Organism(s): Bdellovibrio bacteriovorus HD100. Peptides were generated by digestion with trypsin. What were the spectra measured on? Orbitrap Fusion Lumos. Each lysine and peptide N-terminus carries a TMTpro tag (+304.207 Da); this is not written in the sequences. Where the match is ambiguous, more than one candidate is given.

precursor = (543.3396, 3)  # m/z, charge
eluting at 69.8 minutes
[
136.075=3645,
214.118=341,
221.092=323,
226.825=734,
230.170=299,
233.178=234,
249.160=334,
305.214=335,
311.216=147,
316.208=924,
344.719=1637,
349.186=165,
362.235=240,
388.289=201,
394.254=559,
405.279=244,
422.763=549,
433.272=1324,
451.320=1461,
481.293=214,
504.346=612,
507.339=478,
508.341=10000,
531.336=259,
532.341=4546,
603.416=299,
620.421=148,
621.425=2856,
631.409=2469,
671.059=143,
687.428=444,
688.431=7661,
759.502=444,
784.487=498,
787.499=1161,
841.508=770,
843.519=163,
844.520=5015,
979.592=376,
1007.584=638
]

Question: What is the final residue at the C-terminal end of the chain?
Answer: Lysine, K.

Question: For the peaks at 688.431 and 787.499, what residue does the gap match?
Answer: The residue matching the gap of 99.068 is valine (V), residue mass 99.068.

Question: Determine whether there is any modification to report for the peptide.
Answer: No, there is none to report.

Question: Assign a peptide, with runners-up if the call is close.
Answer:
  GAVVGVGYLGK [secure]

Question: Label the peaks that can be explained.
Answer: y1 = 451.32, y2 = 508.34, y3 = 621.43, y3++ = 311.22, y4 = 784.49, y5 = 841.51, b1 = 362.24, b2 = 433.27, b3 = 532.34, b4 = 631.41, b5 = 688.43, b6 = 787.50, b7 = 844.52, b8 = 1007.58, y3-H2O = 603.42, a2 = 405.28, a3 = 504.35, a6 = 759.50, a8 = 979.59, internal GVG = 214.12, internal GY = 221.09, immonium Y = 136.08, whole tag = 305.21

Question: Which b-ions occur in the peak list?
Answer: b1, b2, b3, b4, b5, b6, b7 and b8.

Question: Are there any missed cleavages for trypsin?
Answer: No site was missed.

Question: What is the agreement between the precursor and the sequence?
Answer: From the calculated m/z, 543.3391, an error of +0.9 ppm follows.

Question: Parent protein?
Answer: Oxidoreductase family protein (Bd1496, Q6MMX6), residues 7 to 17.